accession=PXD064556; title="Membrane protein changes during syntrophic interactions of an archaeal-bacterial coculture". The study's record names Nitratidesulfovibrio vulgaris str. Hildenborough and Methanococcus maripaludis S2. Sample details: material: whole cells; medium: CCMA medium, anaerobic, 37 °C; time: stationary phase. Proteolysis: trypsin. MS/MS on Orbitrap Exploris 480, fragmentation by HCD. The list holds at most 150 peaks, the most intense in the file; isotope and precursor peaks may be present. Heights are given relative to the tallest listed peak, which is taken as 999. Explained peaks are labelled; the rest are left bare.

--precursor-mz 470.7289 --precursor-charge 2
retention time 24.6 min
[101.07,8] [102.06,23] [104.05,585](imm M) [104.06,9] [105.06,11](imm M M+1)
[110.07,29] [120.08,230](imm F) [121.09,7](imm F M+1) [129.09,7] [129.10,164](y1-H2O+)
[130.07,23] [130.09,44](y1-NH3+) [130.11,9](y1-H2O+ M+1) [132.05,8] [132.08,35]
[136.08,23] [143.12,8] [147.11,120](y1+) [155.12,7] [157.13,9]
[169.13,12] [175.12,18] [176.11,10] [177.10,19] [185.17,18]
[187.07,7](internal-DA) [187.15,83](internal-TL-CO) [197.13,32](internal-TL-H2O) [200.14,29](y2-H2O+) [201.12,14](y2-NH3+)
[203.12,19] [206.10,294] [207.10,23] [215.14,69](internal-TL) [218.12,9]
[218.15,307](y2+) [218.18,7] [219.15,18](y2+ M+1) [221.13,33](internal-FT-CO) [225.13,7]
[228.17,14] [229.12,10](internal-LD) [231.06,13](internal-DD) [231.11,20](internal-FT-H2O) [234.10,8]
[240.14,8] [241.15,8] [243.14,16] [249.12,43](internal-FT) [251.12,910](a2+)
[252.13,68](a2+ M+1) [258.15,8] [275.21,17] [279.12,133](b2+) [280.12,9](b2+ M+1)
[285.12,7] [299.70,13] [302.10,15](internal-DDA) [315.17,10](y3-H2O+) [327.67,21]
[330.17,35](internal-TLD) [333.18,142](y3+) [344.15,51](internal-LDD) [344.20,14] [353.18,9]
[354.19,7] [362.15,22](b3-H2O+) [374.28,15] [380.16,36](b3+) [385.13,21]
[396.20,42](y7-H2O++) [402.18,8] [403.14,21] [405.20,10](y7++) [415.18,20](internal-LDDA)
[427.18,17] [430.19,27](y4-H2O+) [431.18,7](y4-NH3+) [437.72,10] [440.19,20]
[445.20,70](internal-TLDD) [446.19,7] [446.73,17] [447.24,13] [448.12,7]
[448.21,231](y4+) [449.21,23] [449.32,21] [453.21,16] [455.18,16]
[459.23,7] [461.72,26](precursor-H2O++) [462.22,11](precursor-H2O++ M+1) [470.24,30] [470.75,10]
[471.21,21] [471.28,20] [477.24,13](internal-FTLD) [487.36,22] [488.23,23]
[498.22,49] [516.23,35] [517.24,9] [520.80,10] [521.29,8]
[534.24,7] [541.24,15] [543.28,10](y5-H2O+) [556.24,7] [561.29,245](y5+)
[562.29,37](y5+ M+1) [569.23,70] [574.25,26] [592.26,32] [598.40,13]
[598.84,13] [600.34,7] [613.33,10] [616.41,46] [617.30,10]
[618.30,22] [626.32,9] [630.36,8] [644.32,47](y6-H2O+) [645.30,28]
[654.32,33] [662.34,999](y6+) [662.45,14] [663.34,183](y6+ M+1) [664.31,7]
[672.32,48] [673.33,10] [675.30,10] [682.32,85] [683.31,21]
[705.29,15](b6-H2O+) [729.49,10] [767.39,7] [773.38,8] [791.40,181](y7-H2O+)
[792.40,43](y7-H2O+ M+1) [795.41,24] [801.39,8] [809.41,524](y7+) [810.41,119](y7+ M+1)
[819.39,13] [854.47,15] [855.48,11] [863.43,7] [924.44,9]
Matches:
1. MFTLDDAK	75%
2. MFTIDDAK	25%
The I/L forms fit the peaks equally well.
Observed mass: 939.443 Da